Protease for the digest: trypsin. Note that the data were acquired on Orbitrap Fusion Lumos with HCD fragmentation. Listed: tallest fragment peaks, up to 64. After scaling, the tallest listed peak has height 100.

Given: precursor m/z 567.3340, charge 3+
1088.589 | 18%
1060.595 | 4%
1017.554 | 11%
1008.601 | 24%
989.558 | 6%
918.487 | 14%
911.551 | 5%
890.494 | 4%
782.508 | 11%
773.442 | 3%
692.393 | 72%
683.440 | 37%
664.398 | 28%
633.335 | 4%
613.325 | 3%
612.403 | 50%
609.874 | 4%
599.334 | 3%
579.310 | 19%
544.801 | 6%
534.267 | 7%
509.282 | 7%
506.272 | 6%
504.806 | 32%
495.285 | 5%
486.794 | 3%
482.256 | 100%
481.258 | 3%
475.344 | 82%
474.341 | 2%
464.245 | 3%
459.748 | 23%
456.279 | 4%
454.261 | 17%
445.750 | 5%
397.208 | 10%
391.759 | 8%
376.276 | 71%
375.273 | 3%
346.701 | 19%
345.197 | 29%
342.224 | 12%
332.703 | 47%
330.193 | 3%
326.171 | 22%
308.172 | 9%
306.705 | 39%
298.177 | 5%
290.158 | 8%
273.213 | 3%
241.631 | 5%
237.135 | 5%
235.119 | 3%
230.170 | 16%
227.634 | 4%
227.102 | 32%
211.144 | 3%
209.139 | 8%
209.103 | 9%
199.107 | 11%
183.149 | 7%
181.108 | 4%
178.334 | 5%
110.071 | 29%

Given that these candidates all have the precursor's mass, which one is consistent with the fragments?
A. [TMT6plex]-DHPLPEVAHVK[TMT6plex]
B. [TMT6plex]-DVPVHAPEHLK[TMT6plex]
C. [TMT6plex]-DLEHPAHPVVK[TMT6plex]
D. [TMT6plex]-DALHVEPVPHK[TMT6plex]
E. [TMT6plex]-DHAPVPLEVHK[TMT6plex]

It is A, [TMT6plex]-DHPLPEVAHVK[TMT6plex]. Matching the b and y ions to the spectrum gives 27 for A, 3 for B, 4 for C, 2 for D and 9 for E.

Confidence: confident, 99%
Peak annotations:
110.071 → H immonium
181.108 → int AH-CO
183.149 → int PL-CO
199.107 → int PE-CO
209.103 → int AH
209.139 → int HV-CO
211.144 → int PL
227.102 → int PE
230.170 → tag ion
235.119 → int HP
237.135 → int HV
241.631 → b2(2+)
290.158 → b3(2+)
306.705 → y3(2+)
308.172 → int VAH
326.171 → int PEV
342.224 → y4(2+)
345.197 → b1
346.701 → b4(2+)
376.276 → y1
391.759 → y5(2+)
397.208 → int PEVA
454.261 → a2
456.279 → y6(2+)
459.748 → b6(2+)
464.245 → b2-H2O
475.344 → y2
482.256 → b2
504.806 → y7(2+)
509.282 → b7(2+)
534.267 → int PEVAH
544.801 → b8(2+)
579.310 → b3
609.874 → y9(2+)
612.403 → y3
613.325 → b9(2+)
633.335 → int PEVAHV
664.398 → a4
683.440 → y4
692.393 → b4
782.508 → y5
890.494 → a6
911.551 → y6
918.487 → b6
989.558 → a7
1008.601 → y7
1017.554 → b7
1060.595 → a8
1088.589 → b8